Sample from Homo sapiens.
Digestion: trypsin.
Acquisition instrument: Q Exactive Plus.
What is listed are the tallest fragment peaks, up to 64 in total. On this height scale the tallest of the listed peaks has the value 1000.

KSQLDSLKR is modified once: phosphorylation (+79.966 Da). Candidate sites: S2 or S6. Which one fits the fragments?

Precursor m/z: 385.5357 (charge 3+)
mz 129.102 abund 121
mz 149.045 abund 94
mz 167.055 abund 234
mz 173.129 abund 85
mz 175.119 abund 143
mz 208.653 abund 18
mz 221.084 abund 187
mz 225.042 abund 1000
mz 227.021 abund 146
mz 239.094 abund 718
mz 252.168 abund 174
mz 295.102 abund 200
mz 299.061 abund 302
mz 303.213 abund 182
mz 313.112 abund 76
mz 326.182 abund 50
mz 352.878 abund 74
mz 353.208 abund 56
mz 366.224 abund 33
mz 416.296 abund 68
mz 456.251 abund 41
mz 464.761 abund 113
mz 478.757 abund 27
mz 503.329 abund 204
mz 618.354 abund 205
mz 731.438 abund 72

The evidence from y4++ at 252.168, y4+ at 503.329 and y5+ at 618.354 fits S2 and not S6. S2 is the site: KS[Phospho]QLDSLKR.

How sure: 0.99
Peak annotations:
175.119 → y1+
208.653 → y3++
252.168 → y4++
303.213 → y2+
326.182 → b3-H3PO4+
352.878 → parent-H3PO4+++
366.224 → y6++
416.296 → y3+
464.761 → y8-H3PO4++
503.329 → y4+
618.354 → y5+
731.438 → y6+